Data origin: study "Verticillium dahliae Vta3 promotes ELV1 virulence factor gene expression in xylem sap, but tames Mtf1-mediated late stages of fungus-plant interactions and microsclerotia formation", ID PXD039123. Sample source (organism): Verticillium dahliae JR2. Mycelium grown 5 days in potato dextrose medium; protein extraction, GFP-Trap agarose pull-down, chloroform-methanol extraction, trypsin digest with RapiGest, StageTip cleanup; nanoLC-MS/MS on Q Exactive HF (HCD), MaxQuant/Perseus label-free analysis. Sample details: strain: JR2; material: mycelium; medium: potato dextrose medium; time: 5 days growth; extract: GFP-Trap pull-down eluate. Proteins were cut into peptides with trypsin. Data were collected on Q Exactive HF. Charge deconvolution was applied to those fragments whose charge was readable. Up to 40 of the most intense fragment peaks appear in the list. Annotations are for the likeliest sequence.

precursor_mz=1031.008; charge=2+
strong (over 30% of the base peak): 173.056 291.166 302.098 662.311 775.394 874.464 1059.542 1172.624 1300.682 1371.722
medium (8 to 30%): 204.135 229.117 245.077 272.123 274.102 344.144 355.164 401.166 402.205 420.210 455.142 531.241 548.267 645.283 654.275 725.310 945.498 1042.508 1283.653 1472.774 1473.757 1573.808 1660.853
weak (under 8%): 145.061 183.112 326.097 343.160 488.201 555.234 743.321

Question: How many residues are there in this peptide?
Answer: Peptide length = 20 residues.

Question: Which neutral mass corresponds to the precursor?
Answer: The calculation (m/z − 1.00728) × 2 returns 2060.001 Da.

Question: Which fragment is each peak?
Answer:
a2 145.06
b2 173.06
y2 204.14
int(EV) 229.12
int(DE) 245.08
a3 274.10
y3 291.17
b3 302.10
int(DEV) 344.14
b4 401.17
y4 420.21
b5 488.20
y5-NH3 531.24
y5 548.27
y6-NH3 645.28
y6 662.31
b8-H2O 743.32
y7 775.39
y8 874.46
y9 945.50
y10-NH3 1042.51
y10 1059.54
y11 1172.62
y12-NH3 1283.65
y12 1300.68
y13 1371.72
y14 1472.77
y15 1573.81
y16 1660.85

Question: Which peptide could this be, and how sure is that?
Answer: GDEVSTTAQINAVINQESGK
ID confidence: near certain, 99%
Alternatives: nothing close

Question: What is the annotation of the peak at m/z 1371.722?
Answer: m/z 1371.722 is y13: the last 13 residues (AQINAVINQESGK), charge 1+.

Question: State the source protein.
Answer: Fatty acid synthase subunit beta (VDGE_00631, A0A444S966), residues 1446 to 1465; number of other genes with the same peptide: 1.